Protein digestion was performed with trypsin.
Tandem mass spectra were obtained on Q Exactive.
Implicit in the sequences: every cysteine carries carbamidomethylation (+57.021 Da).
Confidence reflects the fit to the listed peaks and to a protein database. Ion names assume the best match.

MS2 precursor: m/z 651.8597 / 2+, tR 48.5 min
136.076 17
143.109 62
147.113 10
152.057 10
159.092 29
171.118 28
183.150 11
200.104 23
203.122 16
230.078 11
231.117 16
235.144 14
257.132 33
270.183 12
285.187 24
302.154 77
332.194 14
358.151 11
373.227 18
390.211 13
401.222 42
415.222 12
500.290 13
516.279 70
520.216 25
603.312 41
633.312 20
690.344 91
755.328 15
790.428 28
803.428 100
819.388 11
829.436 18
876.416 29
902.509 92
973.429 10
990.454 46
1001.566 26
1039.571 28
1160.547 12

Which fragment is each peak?
ion	m/z
y1	147.113
int MV-CO	203.122
int MV	231.117
b3	302.154
y4	332.194
a4	373.227
b4	401.222
b5	500.290
y6	516.279
y7	603.312
y8	690.344
y9	803.428
y11	1001.566

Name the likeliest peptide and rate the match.
GLMVVISSPSGAGK
Probability: 99%
Likely interfering peptide: AAGINGWIDEEK/2 at m/z 651.82, with b3 200.104, y5 633.312, y6 819.388, y7 876.416, y8 990.454